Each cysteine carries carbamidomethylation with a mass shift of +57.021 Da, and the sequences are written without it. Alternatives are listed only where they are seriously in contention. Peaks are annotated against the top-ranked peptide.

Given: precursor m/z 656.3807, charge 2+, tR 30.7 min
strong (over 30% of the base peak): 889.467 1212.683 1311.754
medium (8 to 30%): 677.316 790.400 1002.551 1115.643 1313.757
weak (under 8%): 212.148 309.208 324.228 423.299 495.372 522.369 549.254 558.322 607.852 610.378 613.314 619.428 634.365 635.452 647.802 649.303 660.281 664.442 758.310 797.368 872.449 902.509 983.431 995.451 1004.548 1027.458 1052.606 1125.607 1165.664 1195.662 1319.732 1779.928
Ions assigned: 549.254 = y5; 677.316 = y6; 790.400 = y7; 889.467 = y8; 1002.551 = y9; 1115.643 = y10; 558.322 = y10²⁺; 1212.683 = y11; 423.299 = b4; 522.369 = b5; 635.452 = b6; 1165.664 = b11; 660.281 = y6-NH3; 872.449 = y8-NH3; 1195.662 = y11-NH3; 1311.754 = precursor; 324.228 = internal-PLL; 664.442 = internal-PLLVLQ
Top candidate: VPLLVLQGTEDK (confident, 99%)
Chemical formula: C59H102N14O19; Theoretical neutral mass: 1310.7446 Da; Precursor mass error: +1.7 ppm; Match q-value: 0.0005

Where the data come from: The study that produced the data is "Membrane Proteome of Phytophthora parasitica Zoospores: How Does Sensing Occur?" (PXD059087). Taxon: Phytophthora nicotianae. Proteins were subjected to digestion with trypsin. Instrument | timsTOF Pro.